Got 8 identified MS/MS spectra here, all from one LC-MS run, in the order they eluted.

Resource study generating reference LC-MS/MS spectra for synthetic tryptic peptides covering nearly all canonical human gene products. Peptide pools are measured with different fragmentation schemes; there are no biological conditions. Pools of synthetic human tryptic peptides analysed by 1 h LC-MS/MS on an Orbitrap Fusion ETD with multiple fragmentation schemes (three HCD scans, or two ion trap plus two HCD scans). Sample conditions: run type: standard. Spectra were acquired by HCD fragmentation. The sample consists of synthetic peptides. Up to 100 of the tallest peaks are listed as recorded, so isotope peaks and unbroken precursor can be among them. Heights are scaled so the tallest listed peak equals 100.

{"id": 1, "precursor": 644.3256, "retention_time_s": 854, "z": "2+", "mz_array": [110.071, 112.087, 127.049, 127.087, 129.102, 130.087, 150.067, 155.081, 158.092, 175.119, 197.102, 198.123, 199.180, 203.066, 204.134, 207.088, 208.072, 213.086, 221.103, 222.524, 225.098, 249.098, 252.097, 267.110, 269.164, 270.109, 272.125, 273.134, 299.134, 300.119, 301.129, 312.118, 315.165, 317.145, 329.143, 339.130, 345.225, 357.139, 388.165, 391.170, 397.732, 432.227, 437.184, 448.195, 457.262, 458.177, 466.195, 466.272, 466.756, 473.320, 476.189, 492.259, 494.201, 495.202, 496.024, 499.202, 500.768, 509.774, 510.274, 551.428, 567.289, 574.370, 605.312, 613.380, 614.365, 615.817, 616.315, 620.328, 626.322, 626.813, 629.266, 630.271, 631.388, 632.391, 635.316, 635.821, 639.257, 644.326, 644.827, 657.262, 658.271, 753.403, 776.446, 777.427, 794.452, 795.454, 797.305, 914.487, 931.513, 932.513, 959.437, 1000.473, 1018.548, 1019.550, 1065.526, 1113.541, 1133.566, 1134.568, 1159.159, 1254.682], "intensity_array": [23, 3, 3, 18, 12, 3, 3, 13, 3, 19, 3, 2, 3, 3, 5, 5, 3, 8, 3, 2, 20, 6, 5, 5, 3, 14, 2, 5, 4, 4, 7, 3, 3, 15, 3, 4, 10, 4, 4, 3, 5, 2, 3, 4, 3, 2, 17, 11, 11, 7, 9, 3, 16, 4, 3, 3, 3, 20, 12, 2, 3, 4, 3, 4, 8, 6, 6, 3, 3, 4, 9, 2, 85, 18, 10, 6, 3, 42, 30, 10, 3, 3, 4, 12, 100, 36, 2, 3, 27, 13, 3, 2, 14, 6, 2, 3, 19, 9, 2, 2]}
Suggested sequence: GPDSHYGTKGLR - 99%
Bonds covered: 10 of 11
Assigned peaks:
  110.071 immonium H
  112.087 immonium R-NH3
  127.087 a2
  155.081 b2
  158.092 y1-NH3
  175.119 y1
  197.102 int SH-CO
  203.066 int DS
  207.088 int SH-H2O
  213.086 int PD
  225.098 int SH
  252.097 b3-H2O
  270.109 b3
  273.134 int HY-CO
  300.119 int PDS
  301.129 int HY
  329.143 a4
  339.130 b4-H2O
  345.225 y3
  357.139 b4
  388.165 int SHY
  397.732 y7²⁺
  457.262 y8-H2O²⁺
  473.320 y4
  476.189 b5-H2O
  494.201 b5
  495.202 b5 isotope
  500.768 y9-H2O²⁺
  509.774 y9²⁺
  510.274 y9²⁺ isotope
  567.289 y10²⁺
  574.370 y5
  613.380 y6-H2O
  614.365 y6-NH3
  615.817 y11²⁺
  616.315 y11²⁺ isotope
  629.266 a6
  630.271 a6 isotope
  631.388 y6
  632.391 y6 isotope
  635.316 precursor-H2O²⁺
  635.821 precursor-H2O²⁺ isotope
  639.257 b6-H2O
  644.326 precursor²⁺
  644.827 precursor²⁺ isotope
  657.262 b6
  658.271 b6 isotope
  776.446 y7-H2O
  777.427 y7-NH3
  794.452 y7
  795.454 y7 isotope
  914.487 y8-NH3
  931.513 y8
  932.513 y8 isotope
  1018.548 y9
  1019.550 y9 isotope
  1113.541 b11
  1133.566 y10
  1134.568 y10 isotope

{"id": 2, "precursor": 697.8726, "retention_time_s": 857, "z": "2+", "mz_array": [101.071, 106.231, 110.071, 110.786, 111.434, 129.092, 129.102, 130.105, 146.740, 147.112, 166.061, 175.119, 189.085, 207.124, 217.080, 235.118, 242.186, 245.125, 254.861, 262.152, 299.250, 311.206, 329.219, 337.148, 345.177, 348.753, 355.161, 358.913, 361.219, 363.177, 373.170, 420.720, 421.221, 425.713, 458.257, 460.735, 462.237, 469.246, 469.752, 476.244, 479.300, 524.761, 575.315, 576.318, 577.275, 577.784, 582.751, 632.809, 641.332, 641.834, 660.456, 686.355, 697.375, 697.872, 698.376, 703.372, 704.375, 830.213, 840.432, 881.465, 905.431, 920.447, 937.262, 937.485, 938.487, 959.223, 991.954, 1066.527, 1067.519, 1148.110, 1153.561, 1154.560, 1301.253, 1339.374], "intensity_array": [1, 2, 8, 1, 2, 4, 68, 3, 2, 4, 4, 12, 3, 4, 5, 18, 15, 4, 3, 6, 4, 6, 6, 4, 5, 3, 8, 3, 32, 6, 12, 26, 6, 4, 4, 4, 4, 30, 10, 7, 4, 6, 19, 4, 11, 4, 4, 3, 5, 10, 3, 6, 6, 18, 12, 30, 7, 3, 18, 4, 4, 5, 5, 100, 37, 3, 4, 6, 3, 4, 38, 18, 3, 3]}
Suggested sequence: LKSEPHQVDVSR - 99%
Bonds covered: 11 of 11
Assigned peaks:
  101.071 immonium Q
  110.071 immonium H
  175.119 y1
  189.085 int SE-CO
  207.124 int PH-CO
  217.080 int SE
  235.118 int PH
  242.186 b2
  245.125 y2-NH3
  262.152 y2
  311.206 b3-H2O
  329.219 b3
  345.177 int KSE
  361.219 y3
  363.177 int PHQ
  420.720 y7²⁺
  421.221 y7²⁺ isotope
  458.257 b4
  460.735 y8-NH3²⁺
  469.246 y8²⁺
  469.752 y8²⁺ isotope
  476.244 y4
  524.761 y9-H2O²⁺
  575.315 y5
  576.318 y5 isotope
  577.275 int PHQVD
  641.332 y11²⁺
  697.872 precursor²⁺
  698.376 precursor²⁺ isotope
  703.372 y6
  704.375 y6 isotope
  840.432 y7
  937.485 y8
  938.487 y8 isotope
  1066.527 y9
  1153.561 y10
  1154.560 y10 isotope

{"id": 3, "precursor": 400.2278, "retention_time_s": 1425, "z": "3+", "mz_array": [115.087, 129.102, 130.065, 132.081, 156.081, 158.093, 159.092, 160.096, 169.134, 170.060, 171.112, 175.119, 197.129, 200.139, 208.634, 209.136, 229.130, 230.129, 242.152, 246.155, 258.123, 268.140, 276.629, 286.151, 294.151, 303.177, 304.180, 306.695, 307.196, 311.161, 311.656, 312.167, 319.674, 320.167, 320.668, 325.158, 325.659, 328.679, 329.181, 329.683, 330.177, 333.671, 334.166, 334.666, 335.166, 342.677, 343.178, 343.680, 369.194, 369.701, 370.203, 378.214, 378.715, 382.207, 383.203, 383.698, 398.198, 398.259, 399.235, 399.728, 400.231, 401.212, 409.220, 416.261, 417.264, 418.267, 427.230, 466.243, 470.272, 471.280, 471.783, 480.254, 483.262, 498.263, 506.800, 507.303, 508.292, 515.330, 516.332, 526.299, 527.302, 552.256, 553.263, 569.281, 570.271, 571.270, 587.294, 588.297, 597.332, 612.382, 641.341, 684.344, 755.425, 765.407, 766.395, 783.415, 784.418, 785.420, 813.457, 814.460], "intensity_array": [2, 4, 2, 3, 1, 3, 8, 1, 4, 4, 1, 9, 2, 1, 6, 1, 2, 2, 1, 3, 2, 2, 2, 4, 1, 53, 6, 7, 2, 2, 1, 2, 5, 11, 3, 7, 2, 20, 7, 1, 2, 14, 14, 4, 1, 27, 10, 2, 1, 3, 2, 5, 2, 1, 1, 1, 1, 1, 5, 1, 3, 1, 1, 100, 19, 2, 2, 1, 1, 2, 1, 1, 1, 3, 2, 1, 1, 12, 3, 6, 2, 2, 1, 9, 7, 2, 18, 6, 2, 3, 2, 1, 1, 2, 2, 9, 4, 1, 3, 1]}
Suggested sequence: WAKGGSPVLGAR - 99%
Bonds covered: 9 of 11
Assigned peaks:
  158.093 y1-NH3
  159.092 immonium W
  160.096 immonium W isotope
  169.134 int PV-CO
  171.112 int LG
  175.119 y1
  197.129 int PV
  200.139 int AK
  208.634 y4²⁺
  209.136 y4²⁺ isotope
  229.130 y2-NH3
  230.129 a2
  242.152 int LGA
  246.155 y2
  258.123 b2
  286.151 y3-NH3
  294.151 b6²⁺
  303.177 y3
  304.180 y3 isotope
  306.695 y6²⁺
  307.196 y6²⁺ isotope
  330.177 int KGGS
  333.671 b7-H2O²⁺
  334.166 b7-NH3²⁺
  334.666 b7-NH3²⁺ isotope
  335.166 b7-NH3²⁺ 2nd isotope
  342.677 b7²⁺
  343.178 b7²⁺ isotope
  343.680 b7²⁺ 2nd isotope
  369.194 b3-NH3
  383.203 b8-H2O²⁺
  383.698 b8-NH3²⁺
  400.231 precursor³⁺
  416.261 y4
  417.264 y4 isotope
  418.267 y4 2nd isotope
  471.280 y10²⁺
  471.783 y10²⁺ isotope
  506.800 y11²⁺
  507.303 y11²⁺ isotope
  515.330 y5
  516.332 y5 isotope
  569.281 b6-H2O
  570.271 b6-NH3
  571.270 b6-NH3 isotope
  587.294 b6
  588.297 b6 isotope
  612.382 y6
  684.344 b7
  755.425 a8
  765.407 b8-H2O
  766.395 b8-NH3
  783.415 b8
  784.418 b8 isotope
  785.420 b8 2nd isotope
  813.457 y9
  814.460 y9 isotope

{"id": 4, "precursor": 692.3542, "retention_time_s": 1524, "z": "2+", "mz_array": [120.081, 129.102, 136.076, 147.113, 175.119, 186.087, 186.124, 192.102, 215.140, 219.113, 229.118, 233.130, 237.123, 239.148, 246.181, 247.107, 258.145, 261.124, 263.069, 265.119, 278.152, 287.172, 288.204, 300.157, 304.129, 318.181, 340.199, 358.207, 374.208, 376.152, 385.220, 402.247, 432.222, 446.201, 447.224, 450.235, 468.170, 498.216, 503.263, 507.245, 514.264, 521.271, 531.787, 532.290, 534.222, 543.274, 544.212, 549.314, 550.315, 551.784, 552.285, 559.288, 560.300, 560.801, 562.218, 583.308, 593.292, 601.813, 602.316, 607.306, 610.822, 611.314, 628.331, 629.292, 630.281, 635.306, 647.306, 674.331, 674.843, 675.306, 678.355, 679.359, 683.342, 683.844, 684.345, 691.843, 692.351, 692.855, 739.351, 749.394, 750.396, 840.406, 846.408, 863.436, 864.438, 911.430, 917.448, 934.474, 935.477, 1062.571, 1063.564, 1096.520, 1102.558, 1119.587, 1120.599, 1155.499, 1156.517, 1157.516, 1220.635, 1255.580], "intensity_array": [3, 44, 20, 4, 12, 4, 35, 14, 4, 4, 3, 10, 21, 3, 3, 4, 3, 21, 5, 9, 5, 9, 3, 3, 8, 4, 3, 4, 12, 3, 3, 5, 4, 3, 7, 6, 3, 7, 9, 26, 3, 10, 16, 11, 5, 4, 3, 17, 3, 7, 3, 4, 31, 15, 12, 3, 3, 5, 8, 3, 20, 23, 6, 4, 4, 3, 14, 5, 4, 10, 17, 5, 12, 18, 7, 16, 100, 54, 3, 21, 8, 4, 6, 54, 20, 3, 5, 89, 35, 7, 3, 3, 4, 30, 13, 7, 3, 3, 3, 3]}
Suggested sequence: YTGKANAEFNLR - 99%
Bonds covered: 11 of 11
Assigned peaks:
  120.081 immonium F
  136.076 immonium Y
  175.119 y1
  186.087 int AN
  186.124 int GK
  237.123 a2
  247.107 b2-H2O
  265.119 b2
  287.172 int TGK
  288.204 y2
  304.129 b3-H2O
  358.207 int TGKA
  385.220 y3-NH3
  402.247 y3
  432.222 y7²⁺
  450.235 b4
  503.263 b5-H2O
  521.271 b5
  531.787 y9²⁺
  532.290 y9²⁺ isotope
  549.314 y4
  550.315 y4 isotope
  551.784 y10-NH3²⁺
  552.285 y10-NH3²⁺ isotope
  560.300 y10²⁺
  560.801 y10²⁺ isotope
  601.813 y11-H2O²⁺
  602.316 y11-NH3²⁺
  610.822 y11²⁺
  635.306 b6
  678.355 y5
  679.359 y5 isotope
  683.342 precursor-H2O²⁺
  683.844 precursor-NH3²⁺
  684.345 precursor-NH3²⁺ isotope
  692.351 precursor²⁺
  692.855 precursor²⁺ isotope
  749.394 y6
  750.396 y6 isotope
  846.408 y7-NH3
  863.436 y7
  864.438 y7 isotope
  917.448 y8-NH3
  934.474 y8
  935.477 y8 isotope
  1062.571 y9
  1102.558 y10-NH3
  1119.587 y10
  1120.599 y10 isotope
  1220.635 y11

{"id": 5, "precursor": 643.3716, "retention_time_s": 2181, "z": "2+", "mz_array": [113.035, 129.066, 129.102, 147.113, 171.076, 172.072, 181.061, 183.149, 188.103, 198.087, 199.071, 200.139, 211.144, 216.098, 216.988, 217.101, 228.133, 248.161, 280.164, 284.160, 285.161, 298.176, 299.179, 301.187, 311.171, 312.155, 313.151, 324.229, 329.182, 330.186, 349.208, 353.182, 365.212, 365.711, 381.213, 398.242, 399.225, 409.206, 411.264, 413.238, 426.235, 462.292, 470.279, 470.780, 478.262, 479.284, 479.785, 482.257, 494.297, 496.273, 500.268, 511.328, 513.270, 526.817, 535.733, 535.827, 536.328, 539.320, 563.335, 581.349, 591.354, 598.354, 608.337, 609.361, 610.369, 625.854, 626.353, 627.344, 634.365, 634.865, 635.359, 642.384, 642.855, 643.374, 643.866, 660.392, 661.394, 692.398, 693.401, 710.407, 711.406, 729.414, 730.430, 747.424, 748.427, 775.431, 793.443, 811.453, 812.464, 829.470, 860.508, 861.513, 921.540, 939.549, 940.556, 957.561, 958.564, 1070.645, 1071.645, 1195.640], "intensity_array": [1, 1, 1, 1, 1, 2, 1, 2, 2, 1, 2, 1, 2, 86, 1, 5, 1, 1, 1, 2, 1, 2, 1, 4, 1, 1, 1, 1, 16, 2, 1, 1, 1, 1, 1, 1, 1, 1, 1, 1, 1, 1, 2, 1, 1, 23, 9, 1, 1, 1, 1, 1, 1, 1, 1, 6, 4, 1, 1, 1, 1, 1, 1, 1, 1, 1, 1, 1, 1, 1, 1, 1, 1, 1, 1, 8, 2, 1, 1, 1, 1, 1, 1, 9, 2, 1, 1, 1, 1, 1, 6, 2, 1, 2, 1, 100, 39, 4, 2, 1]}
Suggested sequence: TNIPLSPTLTTK - 99%
Bonds covered: 10 of 11
Assigned peaks:
  129.102 y1-H2O
  147.113 y1
  183.149 int IP-CO
  188.103 a2
  198.087 b2-H2O
  199.071 b2-NH3
  200.139 int NI-CO
  211.144 int IP
  216.098 b2
  217.101 b2 isotope
  228.133 int NI
  248.161 y2
  280.164 int PLS-H2O
  298.176 int PLS
  299.179 int PLS isotope
  301.187 a3
  311.171 b3-H2O
  312.155 b3-NH3
  324.229 int IPL
  329.182 b3
  330.186 b3 isotope
  349.208 y3
  365.212 y7-H2O²⁺
  365.711 y7-H2O²⁺ isotope
  398.242 a4
  399.225 int LSPT
  409.206 b4-NH3
  413.238 int PTLT
  426.235 b4
  462.292 y4
  470.279 y9-H2O²⁺
  470.780 y9-H2O²⁺ isotope
  479.284 y9²⁺
  479.785 y9²⁺ isotope
  496.273 int PLSPT
  526.817 y10-H2O²⁺
  535.827 y10²⁺
  536.328 y10²⁺ isotope
  539.320 b5
  563.335 y5
  598.354 a6
  608.337 b6-H2O
  609.361 int PLSPTL
  610.369 int PLSPTL isotope
  626.353 b6
  634.365 precursor-H2O²⁺
  634.865 precursor-NH3²⁺
  643.374 precursor²⁺
  660.392 y6
  661.394 y6 isotope
  729.414 y7-H2O
  747.424 y7
  748.427 y7 isotope
  860.508 y8
  861.513 y8 isotope
  939.549 y9-H2O
  940.556 y9-H2O isotope
  957.561 y9
  958.564 y9 isotope
  1070.645 y10
  1071.645 y10 isotope

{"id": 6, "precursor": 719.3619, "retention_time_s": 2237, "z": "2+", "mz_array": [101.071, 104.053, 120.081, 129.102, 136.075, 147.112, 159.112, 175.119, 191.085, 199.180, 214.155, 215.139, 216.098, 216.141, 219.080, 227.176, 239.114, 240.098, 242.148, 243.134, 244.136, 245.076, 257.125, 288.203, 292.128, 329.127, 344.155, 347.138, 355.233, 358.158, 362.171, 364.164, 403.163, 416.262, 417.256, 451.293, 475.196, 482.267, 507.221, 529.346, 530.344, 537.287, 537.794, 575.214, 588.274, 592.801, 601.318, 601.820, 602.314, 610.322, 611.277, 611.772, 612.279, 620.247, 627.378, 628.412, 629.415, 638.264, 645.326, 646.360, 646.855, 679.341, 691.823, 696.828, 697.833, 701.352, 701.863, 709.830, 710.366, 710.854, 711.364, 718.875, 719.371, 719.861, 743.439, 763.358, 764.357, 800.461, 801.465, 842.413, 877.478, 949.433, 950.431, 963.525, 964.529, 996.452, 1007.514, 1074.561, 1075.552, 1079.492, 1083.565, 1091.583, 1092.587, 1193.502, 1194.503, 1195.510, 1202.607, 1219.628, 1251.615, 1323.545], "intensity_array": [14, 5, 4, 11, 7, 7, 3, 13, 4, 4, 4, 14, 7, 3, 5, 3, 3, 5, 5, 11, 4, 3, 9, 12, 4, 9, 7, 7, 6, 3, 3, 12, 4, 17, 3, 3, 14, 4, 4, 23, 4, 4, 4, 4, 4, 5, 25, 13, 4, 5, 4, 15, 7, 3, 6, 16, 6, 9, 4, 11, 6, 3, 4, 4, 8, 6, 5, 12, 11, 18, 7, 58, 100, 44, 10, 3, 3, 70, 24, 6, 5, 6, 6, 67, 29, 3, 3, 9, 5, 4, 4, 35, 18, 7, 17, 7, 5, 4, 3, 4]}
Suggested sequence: MSQQYGDVLQIR - 99%
Bonds covered: 10 of 11
Assigned peaks:
  101.071 immonium Q
  104.053 immonium M
  136.075 immonium Y
  175.119 y1
  191.085 a2
  214.155 int LQ-CO
  216.098 int SQ
  219.080 b2
  242.148 int LQ
  257.125 int QQ
  288.203 y2
  292.128 int QY
  329.127 b3-H2O
  344.155 int SQQ
  347.138 b3
  355.233 int LQI
  416.262 y3
  475.196 b4
  482.267 y8²⁺
  507.221 int SQQY
  529.346 y4
  530.344 y4 isotope
  537.287 y9-H2O²⁺
  537.794 y9-H2O²⁺ isotope
  601.318 y10-H2O²⁺
  601.820 y10-H2O²⁺ isotope
  610.322 y10²⁺
  620.247 b5-H2O
  628.412 y5
  629.415 y5 isotope
  638.264 b5
  645.326 y11-NH3²⁺
  710.854 precursor-NH3²⁺
  743.439 y6
  800.461 y7
  801.465 y7 isotope
  963.525 y8
  964.529 y8 isotope
  1074.561 y9-NH3
  1091.583 y9
  1092.587 y9 isotope
  1202.607 y10-NH3

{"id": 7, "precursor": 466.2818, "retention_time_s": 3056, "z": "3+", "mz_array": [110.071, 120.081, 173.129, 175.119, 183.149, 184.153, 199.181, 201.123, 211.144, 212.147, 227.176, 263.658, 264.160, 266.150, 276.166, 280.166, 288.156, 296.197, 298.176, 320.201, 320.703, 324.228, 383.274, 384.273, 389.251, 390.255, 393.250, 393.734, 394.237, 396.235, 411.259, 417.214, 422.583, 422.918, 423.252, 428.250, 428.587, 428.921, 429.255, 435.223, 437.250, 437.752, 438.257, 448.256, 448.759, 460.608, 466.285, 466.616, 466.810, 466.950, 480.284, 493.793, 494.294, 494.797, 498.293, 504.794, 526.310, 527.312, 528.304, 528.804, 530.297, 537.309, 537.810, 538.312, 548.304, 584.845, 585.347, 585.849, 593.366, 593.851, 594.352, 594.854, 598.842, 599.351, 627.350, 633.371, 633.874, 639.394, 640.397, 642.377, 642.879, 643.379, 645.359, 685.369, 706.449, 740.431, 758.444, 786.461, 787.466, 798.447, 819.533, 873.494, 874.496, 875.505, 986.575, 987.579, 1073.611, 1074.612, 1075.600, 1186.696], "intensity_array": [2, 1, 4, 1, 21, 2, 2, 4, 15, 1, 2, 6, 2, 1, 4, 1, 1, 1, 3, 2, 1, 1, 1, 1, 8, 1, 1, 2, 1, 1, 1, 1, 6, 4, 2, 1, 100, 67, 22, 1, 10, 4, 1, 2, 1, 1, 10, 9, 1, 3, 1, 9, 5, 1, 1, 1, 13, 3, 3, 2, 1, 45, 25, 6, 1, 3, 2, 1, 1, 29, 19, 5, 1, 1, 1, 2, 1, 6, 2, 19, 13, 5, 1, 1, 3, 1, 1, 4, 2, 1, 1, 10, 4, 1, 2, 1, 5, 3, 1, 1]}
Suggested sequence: LPLSLSFLHLTR - 99%
Bonds covered: 11 of 11
Assigned peaks:
  110.071 immonium H
  120.081 immonium F
  173.129 int LS-CO
  175.119 y1
  183.149 a2
  184.153 a2 isotope
  201.123 int LS
  211.144 b2
  212.147 b2 isotope
  263.658 y4²⁺
  264.160 y4²⁺ isotope
  276.166 y2
  280.166 int PLS-H2O
  288.156 int SLS
  298.176 int PLS
  320.201 y5²⁺
  320.703 y5²⁺ isotope
  324.228 b3
  389.251 y3
  390.255 y3 isotope
  393.250 b4-H2O
  393.734 y6²⁺
  394.237 y6²⁺ isotope
  396.235 y10³⁺
  411.259 b4
  428.250 y7-H2O²⁺
  428.587 y11³⁺
  428.921 y11³⁺ isotope
  429.255 y11³⁺ 2nd isotope
  435.223 int SLSF
  437.250 y7²⁺
  437.752 y7²⁺ isotope
  438.257 y7²⁺ 2nd isotope
  460.608 precursor-NH3³⁺
  466.285 precursor³⁺
  466.616 precursor³⁺ isotope
  466.950 precursor³⁺ 2nd isotope
  493.793 y8²⁺
  494.294 y8²⁺ isotope
  494.797 y8²⁺ 2nd isotope
  498.293 int PLSLS
  504.794 b9²⁺
  526.310 y4
  527.312 y4 isotope
  528.304 y9-H2O²⁺
  528.804 y9-H2O²⁺ isotope
  537.309 y9²⁺
  537.810 y9²⁺ isotope
  538.312 y9²⁺ 2nd isotope
  584.845 y10-H2O²⁺
  585.347 y10-H2O²⁺ isotope
  585.849 y10-H2O²⁺ 2nd isotope
  593.366 b6-H2O
  593.851 y10²⁺
  594.352 y10²⁺ isotope
  594.854 y10²⁺ 2nd isotope
  633.371 y11-H2O²⁺
  633.874 y11-H2O²⁺ isotope
  639.394 y5
  640.397 y5 isotope
  642.377 y11²⁺
  642.879 y11²⁺ isotope
  643.379 y11²⁺ 2nd isotope
  645.359 int PLSLSF
  740.431 b7-H2O
  758.444 b7
  786.461 y6
  787.466 y6 isotope
  873.494 y7
  874.496 y7 isotope
  875.505 y7 2nd isotope
  986.575 y8
  987.579 y8 isotope
  1073.611 y9
  1074.612 y9 isotope
  1186.696 y10

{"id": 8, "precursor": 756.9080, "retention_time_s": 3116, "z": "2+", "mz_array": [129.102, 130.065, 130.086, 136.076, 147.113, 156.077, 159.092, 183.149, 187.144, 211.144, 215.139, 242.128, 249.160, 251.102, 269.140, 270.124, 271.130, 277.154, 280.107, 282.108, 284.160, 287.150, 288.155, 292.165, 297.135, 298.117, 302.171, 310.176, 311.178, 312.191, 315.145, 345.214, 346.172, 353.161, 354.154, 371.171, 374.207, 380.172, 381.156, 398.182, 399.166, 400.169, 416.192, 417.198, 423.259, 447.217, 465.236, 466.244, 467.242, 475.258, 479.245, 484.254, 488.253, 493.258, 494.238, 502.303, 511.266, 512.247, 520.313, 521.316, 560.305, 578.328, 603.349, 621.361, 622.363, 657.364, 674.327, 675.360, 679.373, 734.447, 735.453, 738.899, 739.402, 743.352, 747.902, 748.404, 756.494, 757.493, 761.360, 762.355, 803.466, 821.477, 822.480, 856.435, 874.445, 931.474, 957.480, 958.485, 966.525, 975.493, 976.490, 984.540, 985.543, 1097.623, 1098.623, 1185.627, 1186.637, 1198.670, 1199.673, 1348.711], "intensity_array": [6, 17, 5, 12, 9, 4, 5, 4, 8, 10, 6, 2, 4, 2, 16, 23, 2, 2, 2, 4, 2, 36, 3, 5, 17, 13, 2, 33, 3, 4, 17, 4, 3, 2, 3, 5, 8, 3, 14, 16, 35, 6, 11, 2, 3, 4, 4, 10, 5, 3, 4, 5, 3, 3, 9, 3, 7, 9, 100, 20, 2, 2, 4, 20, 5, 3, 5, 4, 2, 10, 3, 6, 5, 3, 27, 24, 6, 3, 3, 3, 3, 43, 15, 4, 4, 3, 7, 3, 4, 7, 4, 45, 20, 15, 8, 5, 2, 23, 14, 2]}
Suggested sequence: QWTLYSLTPLYK - 99%
Bonds covered: 10 of 11
Assigned peaks:
  129.102 y1-H2O
  130.086 y1-NH3
  136.076 immonium Y
  147.113 y1
  159.092 immonium W
  183.149 int PL-CO
  187.144 int TL-CO
  211.144 int PL
  215.139 int TL
  249.160 int LY-CO
  251.102 int YS
  277.154 int LY
  284.160 int SLT-H2O
  287.150 a2
  288.155 a2 isotope
  292.165 y2-H2O
  297.135 b2-H2O
  298.117 b2-NH3
  302.171 int SLT
  310.176 y2
  311.178 y2 isotope
  312.191 int LTP
  315.145 b2
  374.207 int PLY
  398.182 b3-H2O
  399.166 b3-NH3
  400.169 b3-NH3 isotope
  416.192 b3
  417.198 b3 isotope
  423.259 y3
  465.236 int TLYS
  475.258 int TPLY
  502.303 y4-H2O
  511.266 b4-H2O
  512.247 b4-NH3
  520.313 y4
  521.316 y4 isotope
  603.349 y5-H2O
  621.361 y5
  622.363 y5 isotope
  674.327 b5-H2O
  734.447 y6
  735.453 y6 isotope
  747.902 precursor-H2O²⁺
  748.404 precursor-H2O²⁺ isotope
  761.360 b6-H2O
  803.466 y7-H2O
  821.477 y7
  822.480 y7 isotope
  874.445 b7-H2O
  966.525 y8-H2O
  975.493 b8-H2O
  976.490 b8-H2O isotope
  984.540 y8
  985.543 y8 isotope
  1097.623 y9
  1098.623 y9 isotope
  1185.627 b10-H2O
  1186.637 b10-H2O isotope
  1198.670 y10
  1199.673 y10 isotope